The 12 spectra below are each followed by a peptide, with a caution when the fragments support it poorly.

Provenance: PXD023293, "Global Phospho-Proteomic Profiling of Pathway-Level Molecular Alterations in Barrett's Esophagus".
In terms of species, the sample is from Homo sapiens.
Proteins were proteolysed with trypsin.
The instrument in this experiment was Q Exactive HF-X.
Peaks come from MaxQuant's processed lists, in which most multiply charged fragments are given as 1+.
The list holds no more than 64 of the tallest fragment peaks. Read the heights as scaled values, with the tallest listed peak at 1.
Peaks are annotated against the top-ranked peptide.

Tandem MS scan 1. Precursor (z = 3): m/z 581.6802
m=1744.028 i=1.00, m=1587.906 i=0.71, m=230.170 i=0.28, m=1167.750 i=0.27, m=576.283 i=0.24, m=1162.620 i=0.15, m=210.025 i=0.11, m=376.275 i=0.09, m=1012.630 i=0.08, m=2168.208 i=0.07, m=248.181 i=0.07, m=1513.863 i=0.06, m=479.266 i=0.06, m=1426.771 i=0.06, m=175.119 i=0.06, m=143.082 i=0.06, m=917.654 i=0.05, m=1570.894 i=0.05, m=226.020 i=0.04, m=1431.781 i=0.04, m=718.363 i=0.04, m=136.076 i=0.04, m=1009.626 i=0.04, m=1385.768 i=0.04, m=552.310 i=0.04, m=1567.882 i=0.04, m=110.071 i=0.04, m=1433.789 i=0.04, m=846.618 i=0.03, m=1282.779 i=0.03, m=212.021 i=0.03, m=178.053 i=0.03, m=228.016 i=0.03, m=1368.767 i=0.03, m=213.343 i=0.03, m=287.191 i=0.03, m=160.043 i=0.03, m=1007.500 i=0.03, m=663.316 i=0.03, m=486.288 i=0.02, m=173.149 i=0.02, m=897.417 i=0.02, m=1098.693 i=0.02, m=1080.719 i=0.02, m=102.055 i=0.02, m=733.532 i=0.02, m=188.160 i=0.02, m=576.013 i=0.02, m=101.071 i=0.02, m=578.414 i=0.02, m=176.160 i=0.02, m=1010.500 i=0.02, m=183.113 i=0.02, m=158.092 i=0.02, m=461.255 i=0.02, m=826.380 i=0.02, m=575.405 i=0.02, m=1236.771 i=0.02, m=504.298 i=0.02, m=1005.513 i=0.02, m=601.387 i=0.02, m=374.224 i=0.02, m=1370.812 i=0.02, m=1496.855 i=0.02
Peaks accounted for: 376.275 = y1 +K[TMT6plex], 733.532 = y2 +K[TMT6plex], 846.618 = y3 +I, 917.654 = y4 +A, 1080.719 = y5 +Y, 1167.750 = y6 +S, 1282.779 = y7 +N[Deamidated], 486.288 = y9^3 +SS, 287.191 = b1 +[TMT6plex]-G, 374.224 = b2 +S, 461.255 = b3 +S, 576.283 = b4 +N[Deamidated], 663.316 = b5 +S, 826.380 = b6 +Y, 897.417 = b7 +A, 1010.500 = b8 +I, 136.076 = Imm-Y, 230.170 = tag ion
Sequence: [TMT6plex]-GSSN[Deamidated]SYAIK[TMT6plex]K[TMT6plex]
Conf.: 99%
Close rivals: none
Monoisotopic mass: 1742.0183 Da | Intensity explained: 27% | Cleavages seen: 9 of 9 | From protein: Small ribosomal subunit protein uS7 (RPS5, P46782) | Protein positions: 183-192

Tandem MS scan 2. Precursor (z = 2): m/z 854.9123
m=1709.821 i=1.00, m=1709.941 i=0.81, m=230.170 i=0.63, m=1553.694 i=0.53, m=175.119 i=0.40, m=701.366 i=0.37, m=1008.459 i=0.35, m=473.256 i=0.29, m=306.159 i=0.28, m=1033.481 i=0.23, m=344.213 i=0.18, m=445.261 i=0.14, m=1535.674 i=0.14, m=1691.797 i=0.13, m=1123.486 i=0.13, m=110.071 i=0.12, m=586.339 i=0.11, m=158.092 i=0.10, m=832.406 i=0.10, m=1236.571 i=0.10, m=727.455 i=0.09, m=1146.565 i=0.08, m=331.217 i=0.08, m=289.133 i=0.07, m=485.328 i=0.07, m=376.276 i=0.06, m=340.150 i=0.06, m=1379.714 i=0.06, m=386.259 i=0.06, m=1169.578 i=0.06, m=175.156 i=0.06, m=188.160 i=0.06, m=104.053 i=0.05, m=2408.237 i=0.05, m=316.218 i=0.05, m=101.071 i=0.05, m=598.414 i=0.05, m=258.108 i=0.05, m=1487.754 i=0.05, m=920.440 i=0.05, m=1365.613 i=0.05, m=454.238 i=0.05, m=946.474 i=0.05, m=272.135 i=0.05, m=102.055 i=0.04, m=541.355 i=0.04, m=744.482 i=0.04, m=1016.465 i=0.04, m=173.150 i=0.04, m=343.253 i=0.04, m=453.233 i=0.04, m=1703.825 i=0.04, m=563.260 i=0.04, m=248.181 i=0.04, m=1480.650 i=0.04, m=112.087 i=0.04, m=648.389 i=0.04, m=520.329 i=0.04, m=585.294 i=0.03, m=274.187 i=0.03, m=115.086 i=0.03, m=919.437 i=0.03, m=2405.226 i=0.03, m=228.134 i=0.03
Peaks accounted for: 175.119 = y1 +R, 306.159 = y2 +M, 563.260 = y4 +QE, 1008.459 = y8, 1123.486 = y9 +D, 1236.571 = y10 +I, 1365.613 = y11 +E, 344.213 = b1 +[TMT6plex]-N, 473.256 = b2 +E, 586.339 = b3 +I, 701.366 = b4 +D, 832.406 = b5 +M, 919.437 = b6 +S, 1033.481 = b7 +N, 1146.565 = b8 +I, 158.092 = y1-NH3, 289.133 = y2-NH3, 316.218 = a1, 445.261 = a2, 101.071 = Imm-Q, 102.055 = Imm-E, 104.053 = Imm-M, 112.087 = Imm-R-NH3, 230.170 = tag ion
Sequence: [TMT6plex]-NEIDMSNIQEMR
Conf.: 99%
Close rivals: none
Monoisotopic mass: 1707.8123 Da | Intensity explained: 47% | Cleavages seen: 10 of 11 | From protein: Dihydrolipoyllysine-residue succinyltransferase component of 2-oxoglutarate dehydrogenase complex, mitochondrial (DLST, P36957) | Protein positions: 252-263

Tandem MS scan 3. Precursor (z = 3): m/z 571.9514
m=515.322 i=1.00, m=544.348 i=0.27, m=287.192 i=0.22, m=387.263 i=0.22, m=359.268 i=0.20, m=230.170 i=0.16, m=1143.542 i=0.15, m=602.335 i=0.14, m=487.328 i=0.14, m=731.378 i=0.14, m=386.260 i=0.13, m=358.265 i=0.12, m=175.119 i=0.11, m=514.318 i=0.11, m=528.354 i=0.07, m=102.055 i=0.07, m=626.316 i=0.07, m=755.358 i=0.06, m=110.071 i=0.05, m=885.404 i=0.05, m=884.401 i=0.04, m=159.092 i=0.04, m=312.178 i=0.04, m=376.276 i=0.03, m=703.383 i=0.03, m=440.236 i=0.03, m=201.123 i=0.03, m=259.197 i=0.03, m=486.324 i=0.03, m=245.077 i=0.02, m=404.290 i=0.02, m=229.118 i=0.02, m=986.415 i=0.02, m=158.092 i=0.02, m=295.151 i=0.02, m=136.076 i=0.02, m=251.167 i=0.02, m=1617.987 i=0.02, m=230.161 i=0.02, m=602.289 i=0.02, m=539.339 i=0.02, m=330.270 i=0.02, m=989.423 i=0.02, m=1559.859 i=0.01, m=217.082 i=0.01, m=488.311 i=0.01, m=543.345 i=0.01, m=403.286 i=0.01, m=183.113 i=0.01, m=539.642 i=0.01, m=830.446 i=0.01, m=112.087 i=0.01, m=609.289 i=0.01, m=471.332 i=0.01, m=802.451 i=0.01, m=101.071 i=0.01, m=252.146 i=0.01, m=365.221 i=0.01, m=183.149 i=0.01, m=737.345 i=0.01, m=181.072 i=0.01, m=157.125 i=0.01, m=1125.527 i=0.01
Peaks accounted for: 175.119 = y1 +R, 312.178 = y2 +H, 440.236 = y3 +Q, 626.316 = y4 +W, 755.358 = y5 +E, 884.401 = y6 +E, 602.335 = b3 +K[TMT6plex]ED, 731.378 = b4 +E, 830.446 = b5 +V, 158.092 = y1-NH3, 295.151 = y2-NH3, 609.289 = y4-NH3, 737.345 = y5-H2O, 330.270 = a1, 703.383 = a4, 802.451 = a5, 101.071 = Imm-Q, 102.055 = Imm-E, 110.071 = Imm-H, 112.087 = Imm-R-NH3, 159.092 = Imm-W, 230.170 = tag ion
Sequence: K[TMT6plex]EDEVEEWQHR
Conf.: 80%
Close rivals: [TMT6plex]-KEDEVEEWQHR (20%)
Positional isomers that this scan does not fully resolve.
From protein: Ezrin (EZR, P15311) | Protein positions: 438-448

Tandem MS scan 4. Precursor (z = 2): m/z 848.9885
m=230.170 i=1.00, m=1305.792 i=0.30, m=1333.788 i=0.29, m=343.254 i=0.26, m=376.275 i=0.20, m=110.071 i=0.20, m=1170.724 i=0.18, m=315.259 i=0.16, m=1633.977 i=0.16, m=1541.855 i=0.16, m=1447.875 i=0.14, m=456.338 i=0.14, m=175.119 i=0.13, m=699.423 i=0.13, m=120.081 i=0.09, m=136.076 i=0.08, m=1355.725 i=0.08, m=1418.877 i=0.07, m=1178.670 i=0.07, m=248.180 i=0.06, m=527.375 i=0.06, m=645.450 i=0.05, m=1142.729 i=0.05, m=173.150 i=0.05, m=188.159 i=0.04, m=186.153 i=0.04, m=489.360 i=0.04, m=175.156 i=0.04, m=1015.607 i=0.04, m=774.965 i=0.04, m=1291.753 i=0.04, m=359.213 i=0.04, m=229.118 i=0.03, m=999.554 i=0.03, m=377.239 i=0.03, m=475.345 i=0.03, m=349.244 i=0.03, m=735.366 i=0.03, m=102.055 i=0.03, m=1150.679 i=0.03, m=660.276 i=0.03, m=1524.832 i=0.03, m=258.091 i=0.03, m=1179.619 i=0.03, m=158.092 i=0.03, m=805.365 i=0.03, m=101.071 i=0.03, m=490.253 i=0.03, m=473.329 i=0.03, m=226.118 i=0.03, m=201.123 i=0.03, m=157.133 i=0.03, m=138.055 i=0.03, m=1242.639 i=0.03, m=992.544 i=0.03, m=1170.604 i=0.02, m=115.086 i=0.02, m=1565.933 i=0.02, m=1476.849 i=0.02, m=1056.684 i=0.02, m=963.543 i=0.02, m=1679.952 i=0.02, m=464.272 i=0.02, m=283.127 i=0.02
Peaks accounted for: 1170.604 = y8, 343.254 = b1 +[TMT6plex]-I, 456.338 = b2 +L, 527.375 = b3 +A, 699.423 = b5 +GD, 1056.684 = b6 +K[TMT6plex], 1170.724 = b7 +N, 1333.788 = b8 +Y, 315.259 = a1, 1142.729 = a7, 1305.792 = a8, 136.076 = Imm-Y, 230.170 = tag ion
Sequence: [TMT6plex]-ILAGDK[TMT6plex]NYITM
Conf.: 99%
Close rivals: none
Monoisotopic mass: 1695.9635 Da | Intensity explained: 51% | Cleavages seen: 7 of 10 | From protein: Alpha-actinin-1 (ACTN1, P12814) | Protein positions: 835-845

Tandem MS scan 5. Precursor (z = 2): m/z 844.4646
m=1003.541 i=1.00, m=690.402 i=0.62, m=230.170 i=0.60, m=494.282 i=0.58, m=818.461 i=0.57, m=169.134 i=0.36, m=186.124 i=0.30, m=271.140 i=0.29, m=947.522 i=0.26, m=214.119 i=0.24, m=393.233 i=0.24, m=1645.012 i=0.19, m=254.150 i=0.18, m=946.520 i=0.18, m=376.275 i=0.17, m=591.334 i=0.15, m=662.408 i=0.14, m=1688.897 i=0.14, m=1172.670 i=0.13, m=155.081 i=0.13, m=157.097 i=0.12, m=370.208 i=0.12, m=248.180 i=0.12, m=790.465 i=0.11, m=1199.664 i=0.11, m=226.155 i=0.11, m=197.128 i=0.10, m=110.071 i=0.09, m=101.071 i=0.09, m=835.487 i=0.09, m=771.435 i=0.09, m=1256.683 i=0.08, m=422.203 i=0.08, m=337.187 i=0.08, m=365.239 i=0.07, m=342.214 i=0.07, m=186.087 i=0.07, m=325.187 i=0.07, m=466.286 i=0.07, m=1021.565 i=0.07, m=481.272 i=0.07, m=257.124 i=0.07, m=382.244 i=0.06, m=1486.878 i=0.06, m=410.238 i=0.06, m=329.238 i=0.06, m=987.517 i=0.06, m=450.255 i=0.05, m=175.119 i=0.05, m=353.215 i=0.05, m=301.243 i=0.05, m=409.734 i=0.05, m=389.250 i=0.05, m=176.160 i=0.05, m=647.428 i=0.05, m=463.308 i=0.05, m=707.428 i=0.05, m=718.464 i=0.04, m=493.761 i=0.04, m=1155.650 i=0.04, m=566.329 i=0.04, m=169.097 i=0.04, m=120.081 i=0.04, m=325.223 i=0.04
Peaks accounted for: 393.233 = b1 +[TMT6plex]-Y, 494.282 = b2 +T, 591.334 = b3 +P, 690.402 = b4 +V, 818.461 = b5 +Q, 946.520 = b6 +Q, 1003.541 = b7 +G, 1199.664 = b9 +PV, 1256.683 = b10 +G, 365.239 = a1, 466.286 = a2, 662.408 = a4, 790.465 = a5, 254.150 = internal GPV, 271.140 = internal GVN, 325.187 = internal PVQ, 370.208 = internal VGVN, 566.329 = internal PVGVNV, 101.071 = Imm-Q, 230.170 = tag ion
Sequence: [TMT6plex]-YTPVQQGPVGVNVT
Conf.: 99%
Close rivals: none
Monoisotopic mass: 1686.9144 Da | Intensity explained: 56% | Cleavages seen: 9 of 13 | From protein: Filamin-A (FLNA, P21333) | Protein positions: 937-950

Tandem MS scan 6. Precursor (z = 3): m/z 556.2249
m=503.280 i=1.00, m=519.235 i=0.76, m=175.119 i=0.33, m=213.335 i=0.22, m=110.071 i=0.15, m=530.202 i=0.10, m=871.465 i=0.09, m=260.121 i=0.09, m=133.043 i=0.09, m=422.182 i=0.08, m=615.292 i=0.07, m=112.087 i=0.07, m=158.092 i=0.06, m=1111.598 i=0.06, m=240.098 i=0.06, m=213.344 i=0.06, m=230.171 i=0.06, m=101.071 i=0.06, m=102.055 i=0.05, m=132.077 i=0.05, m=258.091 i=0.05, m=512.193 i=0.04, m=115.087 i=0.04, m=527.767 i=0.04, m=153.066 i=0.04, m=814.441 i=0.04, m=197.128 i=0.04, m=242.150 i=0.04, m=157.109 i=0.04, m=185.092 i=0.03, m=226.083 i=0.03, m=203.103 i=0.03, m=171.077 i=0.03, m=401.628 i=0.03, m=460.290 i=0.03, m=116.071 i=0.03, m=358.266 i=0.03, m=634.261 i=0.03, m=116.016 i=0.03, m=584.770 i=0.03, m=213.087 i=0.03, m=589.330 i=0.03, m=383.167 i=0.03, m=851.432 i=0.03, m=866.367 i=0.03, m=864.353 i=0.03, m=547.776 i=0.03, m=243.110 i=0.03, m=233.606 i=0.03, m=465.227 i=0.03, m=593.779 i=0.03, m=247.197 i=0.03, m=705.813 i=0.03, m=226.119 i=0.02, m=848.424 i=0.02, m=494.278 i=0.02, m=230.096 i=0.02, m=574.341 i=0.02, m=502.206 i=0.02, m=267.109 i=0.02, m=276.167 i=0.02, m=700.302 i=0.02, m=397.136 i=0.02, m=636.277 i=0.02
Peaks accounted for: 175.119 = y1 +R, 422.182 = y3 +C[Carbamidomethyl]S, 519.235 = y4 +P, 260.121 = y4^2, 634.261 = y5 +D, 864.353 = y7 +TE, 383.167 = b4, 530.202 = b5 +M[Oxidation], 157.109 = y1-H2O, 158.092 = y1-NH3, 502.206 = y4-NH3, 512.193 = b5-H2O, 102.055 = Imm-E, 110.071 = Imm-H, 112.087 = Imm-R-NH3, 133.043 = Imm-C(cam)
Sequence: GSHTM[Oxidation]LC[Carbamidomethyl]TEDPC[Carbamidomethyl]SR
Conf.: 99%
Close rivals: none
Monoisotopic mass: 1665.6545 Da | Intensity explained: 41% | Cleavages seen: 7 of 13 | From protein: Desmoglein-3 (DSG3, P32926) | Protein positions: 984-997

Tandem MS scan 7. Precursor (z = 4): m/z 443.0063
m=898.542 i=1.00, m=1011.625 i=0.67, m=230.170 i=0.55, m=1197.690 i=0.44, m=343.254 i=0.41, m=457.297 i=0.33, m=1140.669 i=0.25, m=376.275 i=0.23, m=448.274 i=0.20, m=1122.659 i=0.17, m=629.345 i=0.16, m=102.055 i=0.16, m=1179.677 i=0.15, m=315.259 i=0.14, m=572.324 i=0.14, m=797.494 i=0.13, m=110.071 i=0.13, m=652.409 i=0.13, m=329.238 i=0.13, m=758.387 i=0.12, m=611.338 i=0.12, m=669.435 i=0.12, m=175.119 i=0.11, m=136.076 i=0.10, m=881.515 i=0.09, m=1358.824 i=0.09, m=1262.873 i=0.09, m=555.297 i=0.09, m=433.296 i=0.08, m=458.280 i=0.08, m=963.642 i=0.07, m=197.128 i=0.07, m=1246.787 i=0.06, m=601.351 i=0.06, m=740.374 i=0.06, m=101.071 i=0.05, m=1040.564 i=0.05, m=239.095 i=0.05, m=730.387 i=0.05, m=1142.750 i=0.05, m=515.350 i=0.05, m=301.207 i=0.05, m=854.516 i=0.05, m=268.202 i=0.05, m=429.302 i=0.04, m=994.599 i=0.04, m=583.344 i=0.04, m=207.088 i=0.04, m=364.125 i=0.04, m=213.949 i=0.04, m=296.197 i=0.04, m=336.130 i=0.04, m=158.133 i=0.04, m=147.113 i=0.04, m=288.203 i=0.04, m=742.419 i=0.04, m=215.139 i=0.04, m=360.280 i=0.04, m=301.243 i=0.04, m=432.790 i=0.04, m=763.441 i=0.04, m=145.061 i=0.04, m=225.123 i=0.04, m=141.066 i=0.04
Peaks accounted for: 376.275 = y1 +K[TMT6plex], 669.435 = y3 +HR, 797.494 = y4 +Q, 898.542 = y5 +T, 1011.625 = y6 +I, 1140.669 = y7 +E, 1197.690 = y8 +G, 343.254 = b1 +[TMT6plex]-L, 457.297 = b2 +N, 572.324 = b3 +N[Deamidated], 629.345 = b4 +G, 758.387 = b5 +E, 515.350 = y2-NH3, 652.409 = y3-NH3, 881.515 = y5-NH3, 994.599 = y6-NH3, 1122.659 = y7-H2O, 1179.677 = y8-H2O, 555.297 = b3-NH3, 611.338 = b4-H2O, 740.374 = b5-H2O, 315.259 = a1, 429.302 = a2, 601.351 = a4, 197.128 = internal IT-H2O, 215.139 = internal IT, 101.071 = Imm-Q, 102.055 = Imm-E, 110.071 = Imm-H, 230.170 = tag ion
Sequence: [TMT6plex]-LNN[Deamidated]GEITQHRK[TMT6plex]
Conf.: 95%
Close rivals: [TMT6plex]-LN[Deamidated]NGEITQHRK[TMT6plex] (5%)
Positional isomers that this scan does not fully resolve.
Monoisotopic mass: 1767.9997 Da | Intensity explained: 75% | Cleavages seen: 9 of 10 | From protein: C4b-binding protein alpha chain (C4BPA, P04003) | Protein positions: 370-380

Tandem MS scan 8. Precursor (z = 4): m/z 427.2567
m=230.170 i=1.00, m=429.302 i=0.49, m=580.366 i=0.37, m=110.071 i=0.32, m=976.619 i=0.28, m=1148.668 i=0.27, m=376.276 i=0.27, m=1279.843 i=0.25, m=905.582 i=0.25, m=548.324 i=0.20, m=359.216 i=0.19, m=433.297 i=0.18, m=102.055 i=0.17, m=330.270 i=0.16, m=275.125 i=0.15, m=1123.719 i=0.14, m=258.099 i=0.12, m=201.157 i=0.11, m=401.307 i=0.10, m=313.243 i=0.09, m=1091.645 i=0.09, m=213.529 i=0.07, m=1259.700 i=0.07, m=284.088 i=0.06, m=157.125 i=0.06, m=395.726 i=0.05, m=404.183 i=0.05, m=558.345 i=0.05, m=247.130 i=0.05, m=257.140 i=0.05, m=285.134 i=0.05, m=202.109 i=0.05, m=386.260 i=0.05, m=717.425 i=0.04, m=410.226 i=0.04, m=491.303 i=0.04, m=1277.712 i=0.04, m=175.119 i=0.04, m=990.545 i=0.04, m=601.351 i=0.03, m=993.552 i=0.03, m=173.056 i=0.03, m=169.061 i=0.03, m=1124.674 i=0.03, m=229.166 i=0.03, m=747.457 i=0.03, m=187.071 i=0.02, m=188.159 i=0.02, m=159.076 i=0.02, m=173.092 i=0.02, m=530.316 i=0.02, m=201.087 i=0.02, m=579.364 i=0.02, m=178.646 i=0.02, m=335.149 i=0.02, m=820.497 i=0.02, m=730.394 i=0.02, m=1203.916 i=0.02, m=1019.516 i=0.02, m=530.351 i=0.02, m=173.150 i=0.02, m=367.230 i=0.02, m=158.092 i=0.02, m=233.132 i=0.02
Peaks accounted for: 376.276 = y1 +K[TMT6plex], 491.303 = y2 +D, 548.324 = y3 +G, 905.582 = y4 +K[TMT6plex], 976.619 = y5 +A, 1091.645 = y6 +D, 1148.668 = y7 +G, 1277.712 = y8 +E, 429.302 = b2 +K[TMT6plex]A, 558.345 = b3 +E, 730.394 = b5 +GD, 530.316 = y3-H2O, 1259.700 = y8-H2O, 330.270 = a1, 401.307 = a2, 530.351 = a3, 601.351 = internal GDAK[TMT6plex], 102.055 = Imm-E, 230.170 = tag ion
Sequence: K[TMT6plex]AEGDAK[TMT6plex]GDK[TMT6plex]
Conf.: 80%
Close rivals: [TMT6plex]-KAEGDAK[TMT6plex]GDK[TMT6plex] (20%)
Positional isomers that this scan does not fully resolve.
From protein: Non-histone chromosomal protein HMG-17 (HMGN2, P05204) | Protein positions: 5-14

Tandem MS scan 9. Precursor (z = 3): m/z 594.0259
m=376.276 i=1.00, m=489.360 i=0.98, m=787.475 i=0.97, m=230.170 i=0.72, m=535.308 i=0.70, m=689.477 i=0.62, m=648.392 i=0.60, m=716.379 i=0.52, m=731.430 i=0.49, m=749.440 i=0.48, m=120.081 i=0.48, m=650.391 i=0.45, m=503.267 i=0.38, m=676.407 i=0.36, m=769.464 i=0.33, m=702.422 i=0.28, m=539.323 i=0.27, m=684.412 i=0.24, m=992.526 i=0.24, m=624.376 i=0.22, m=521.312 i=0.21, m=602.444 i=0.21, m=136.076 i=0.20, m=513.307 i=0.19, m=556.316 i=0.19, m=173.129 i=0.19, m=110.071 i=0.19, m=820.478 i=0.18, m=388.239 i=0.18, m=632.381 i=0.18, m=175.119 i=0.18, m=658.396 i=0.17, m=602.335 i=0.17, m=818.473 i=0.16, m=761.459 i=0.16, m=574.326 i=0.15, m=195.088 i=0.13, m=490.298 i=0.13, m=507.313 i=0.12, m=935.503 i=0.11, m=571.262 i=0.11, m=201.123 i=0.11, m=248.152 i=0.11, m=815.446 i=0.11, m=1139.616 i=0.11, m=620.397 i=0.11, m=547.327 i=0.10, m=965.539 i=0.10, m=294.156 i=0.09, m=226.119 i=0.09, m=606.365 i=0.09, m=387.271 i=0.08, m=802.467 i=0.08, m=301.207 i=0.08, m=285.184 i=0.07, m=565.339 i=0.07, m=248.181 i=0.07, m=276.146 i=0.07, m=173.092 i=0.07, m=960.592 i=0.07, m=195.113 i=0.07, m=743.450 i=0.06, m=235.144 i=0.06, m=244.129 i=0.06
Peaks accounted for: 376.276 = y1 +K[TMT6plex], 489.360 = y2 +L, 602.444 = y3 +L, 689.477 = y4 +S, 960.592 = y7 +N[Deamidated]GV, 301.207 = b1 +[TMT6plex]-A, 388.239 = b2 +S, 535.308 = b3 +F, 648.392 = b4 +I, 749.440 = b5 +T, 820.478 = b6 +A, 935.503 = b7 +N[Deamidated], 992.526 = b8 +G, 731.430 = b5-H2O, 802.467 = b6-H2O, 507.313 = a3, 620.397 = a4, 173.092 = internal TA, 173.129 = internal SL-CO, 201.123 = internal SL, 226.119 = internal GVS-H2O, 244.129 = internal GVS, 120.081 = Imm-F, 230.170 = tag ion
Sequence: [TMT6plex]-ASFITAN[Deamidated]GVSLLK[TMT6plex]
Conf.: 99%
Close rivals: none
Monoisotopic mass: 1779.0548 Da | Intensity explained: 51% | Cleavages seen: 12 of 12 | From protein: Protein unc-45 homolog A (UNC45A, Q9H3U1) | Protein positions: 471-483

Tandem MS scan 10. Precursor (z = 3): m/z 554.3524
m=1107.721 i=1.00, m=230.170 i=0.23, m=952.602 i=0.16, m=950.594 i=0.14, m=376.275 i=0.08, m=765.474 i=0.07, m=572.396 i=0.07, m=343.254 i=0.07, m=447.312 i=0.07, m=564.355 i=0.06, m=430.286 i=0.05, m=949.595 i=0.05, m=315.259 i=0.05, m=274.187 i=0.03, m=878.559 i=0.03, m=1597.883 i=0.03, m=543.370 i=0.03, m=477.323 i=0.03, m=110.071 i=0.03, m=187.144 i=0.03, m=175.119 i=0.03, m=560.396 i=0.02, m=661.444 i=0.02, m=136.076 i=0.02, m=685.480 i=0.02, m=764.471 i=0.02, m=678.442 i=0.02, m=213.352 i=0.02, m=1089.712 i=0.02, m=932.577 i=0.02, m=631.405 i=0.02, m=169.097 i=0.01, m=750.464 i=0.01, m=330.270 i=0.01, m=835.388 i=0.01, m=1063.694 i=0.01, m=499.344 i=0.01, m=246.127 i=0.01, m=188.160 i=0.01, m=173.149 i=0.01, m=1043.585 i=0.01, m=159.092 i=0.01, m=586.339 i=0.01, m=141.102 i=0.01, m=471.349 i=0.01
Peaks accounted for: 376.275 = y1 +K[TMT6plex], 447.312 = y2 +A, 560.396 = y3 +I, 661.444 = y4 +T, 572.396 = b3 +TLK[TMT6plex], 685.480 = b4 +I, 430.286 = y2-NH3, 543.370 = y3-NH3, 187.144 = a2, 230.170 = tag ion
Sequence: TLK[TMT6plex]IPAM[Oxidation]TIAK[TMT6plex]
Conf.: 65%
Close rivals: TLK[TMT6plex]IP[Oxidation]AMTIAK[TMT6plex] (20%)
Positional isomers that this scan does not fully resolve.
From protein: 60 kDa heat shock protein, mitochondrial (HSPD1, P10809) | Protein positions: 471-481

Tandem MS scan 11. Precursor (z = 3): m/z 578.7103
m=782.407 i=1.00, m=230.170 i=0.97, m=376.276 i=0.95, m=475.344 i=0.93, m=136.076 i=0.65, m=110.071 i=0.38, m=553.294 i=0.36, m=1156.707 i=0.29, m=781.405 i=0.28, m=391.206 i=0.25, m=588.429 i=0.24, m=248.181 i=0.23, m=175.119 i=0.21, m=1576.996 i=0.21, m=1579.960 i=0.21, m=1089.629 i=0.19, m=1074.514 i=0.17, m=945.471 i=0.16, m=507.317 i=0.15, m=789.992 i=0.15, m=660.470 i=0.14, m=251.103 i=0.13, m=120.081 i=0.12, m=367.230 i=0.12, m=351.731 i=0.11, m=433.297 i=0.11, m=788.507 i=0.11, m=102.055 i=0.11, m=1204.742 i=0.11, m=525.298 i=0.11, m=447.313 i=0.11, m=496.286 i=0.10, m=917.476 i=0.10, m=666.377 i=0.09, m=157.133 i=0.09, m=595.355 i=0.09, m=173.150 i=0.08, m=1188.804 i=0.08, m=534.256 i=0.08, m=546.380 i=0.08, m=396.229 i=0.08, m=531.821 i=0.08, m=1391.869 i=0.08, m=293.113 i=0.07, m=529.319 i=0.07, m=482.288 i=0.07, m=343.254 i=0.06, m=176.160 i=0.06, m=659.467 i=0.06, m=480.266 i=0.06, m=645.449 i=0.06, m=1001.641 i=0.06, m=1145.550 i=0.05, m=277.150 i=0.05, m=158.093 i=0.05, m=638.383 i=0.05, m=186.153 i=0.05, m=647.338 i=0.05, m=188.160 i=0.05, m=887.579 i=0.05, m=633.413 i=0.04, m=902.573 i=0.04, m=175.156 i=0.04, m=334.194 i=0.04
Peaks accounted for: 376.276 = y1 +K[TMT6plex], 475.344 = y2 +V, 633.413 = y4 +AS, 1188.804 = y7 +K[TMT6plex]VV, 343.254 = b1 +[TMT6plex]-L, 902.573 = b4 +SDK[TMT6plex], 1001.641 = b5 +V, 230.170 = tag ion
Sequence: [TMT6plex]-LSDK[TMT6plex]VVASVK[TMT6plex] selected as M+1
Conf.: 95%
Close rivals: none
Monoisotopic mass: 1732.1067 Da | Intensity explained: 28% | Cleavages seen: 7 of 9 | From protein: Nucleoprotein TPR (TPR, P12270) | Protein positions: 1166-1175

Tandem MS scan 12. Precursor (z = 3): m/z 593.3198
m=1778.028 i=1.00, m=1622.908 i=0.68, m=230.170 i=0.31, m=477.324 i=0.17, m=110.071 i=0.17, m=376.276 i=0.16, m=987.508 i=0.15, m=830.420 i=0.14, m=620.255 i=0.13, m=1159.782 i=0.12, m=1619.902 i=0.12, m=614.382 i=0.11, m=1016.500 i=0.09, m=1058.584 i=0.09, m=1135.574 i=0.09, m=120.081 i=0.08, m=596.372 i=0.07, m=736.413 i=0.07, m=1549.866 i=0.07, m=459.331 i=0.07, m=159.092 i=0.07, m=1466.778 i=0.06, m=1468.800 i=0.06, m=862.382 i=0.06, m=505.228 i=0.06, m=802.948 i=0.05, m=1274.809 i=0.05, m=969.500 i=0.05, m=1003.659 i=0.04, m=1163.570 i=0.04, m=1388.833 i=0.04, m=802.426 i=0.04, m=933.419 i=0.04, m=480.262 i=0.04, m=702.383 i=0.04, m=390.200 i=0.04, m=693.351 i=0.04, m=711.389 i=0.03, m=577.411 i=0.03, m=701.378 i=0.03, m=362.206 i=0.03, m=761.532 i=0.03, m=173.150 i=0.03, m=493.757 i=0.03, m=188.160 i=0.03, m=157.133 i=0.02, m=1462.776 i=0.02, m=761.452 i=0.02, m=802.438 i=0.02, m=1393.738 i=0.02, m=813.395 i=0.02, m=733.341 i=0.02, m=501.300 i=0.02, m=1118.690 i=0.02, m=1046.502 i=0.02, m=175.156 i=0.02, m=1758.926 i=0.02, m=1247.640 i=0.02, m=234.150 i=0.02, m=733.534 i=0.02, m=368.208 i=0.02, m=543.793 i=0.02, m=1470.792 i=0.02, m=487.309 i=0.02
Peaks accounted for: 376.276 = y1 +K[TMT6plex], 477.324 = y2 +T, 614.382 = y3 +H, 761.452 = y4 +F, 501.300 = b2 +[TMT6plex]-RD, 701.378 = b4 +AE, 830.420 = b5 +E, 1016.500 = b6 +W, 1163.570 = b7 +F, 596.372 = y3-H2O, 813.395 = b5-NH3, 802.426 = a5, 1135.574 = a7, 110.071 = Imm-H, 120.081 = Imm-F, 159.092 = Imm-W, 230.170 = tag ion, 702.383 = b4 13C
Sequence: [TMT6plex]-RDAEEWFHTK[TMT6plex] selected as M+1
Conf.: 99%
Close rivals: none
Monoisotopic mass: 1775.9361 Da | Intensity explained: 31% | Cleavages seen: 7 of 9 | From protein: Keratin, type I cytoskeletal 13 (KRT13, P13646) | Protein positions: 290-299